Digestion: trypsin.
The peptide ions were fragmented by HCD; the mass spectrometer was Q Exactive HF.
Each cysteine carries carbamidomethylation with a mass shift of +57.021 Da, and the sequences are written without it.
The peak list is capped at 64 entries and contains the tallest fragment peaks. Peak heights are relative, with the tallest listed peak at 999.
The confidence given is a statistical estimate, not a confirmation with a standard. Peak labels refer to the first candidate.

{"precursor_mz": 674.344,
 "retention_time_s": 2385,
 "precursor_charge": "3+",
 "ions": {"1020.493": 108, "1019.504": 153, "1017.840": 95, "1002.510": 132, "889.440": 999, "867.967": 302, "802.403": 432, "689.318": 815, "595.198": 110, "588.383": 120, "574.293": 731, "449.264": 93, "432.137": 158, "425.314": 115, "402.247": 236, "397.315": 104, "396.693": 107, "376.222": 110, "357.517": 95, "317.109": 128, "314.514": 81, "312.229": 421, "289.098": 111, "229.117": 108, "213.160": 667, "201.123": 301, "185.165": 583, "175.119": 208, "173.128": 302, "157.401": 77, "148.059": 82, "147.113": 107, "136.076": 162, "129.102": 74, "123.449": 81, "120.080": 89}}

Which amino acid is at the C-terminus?
R = arginine.

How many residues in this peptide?
It contains 18 residues.

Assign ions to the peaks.
m/z 136.076: immonium Y
m/z 173.128: int IS-CO
m/z 175.119: y1
m/z 185.165: a2
m/z 201.123: int IS
m/z 213.160: b2
m/z 229.117: int DI
m/z 312.229: b3
m/z 317.109: int DSN
m/z 376.222: int VLY
m/z 397.315: a4
m/z 402.247: y3
m/z 425.314: b4
m/z 432.137: int DSND
m/z 574.293: y5
m/z 588.383: b5
m/z 689.318: y6
m/z 802.403: y7
m/z 889.440: y8
m/z 1002.510: y9
m/z 1019.504: b9

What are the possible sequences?
LVVLYDSNDISLDGDLNR
Conf.: firm

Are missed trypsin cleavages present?
None were missed.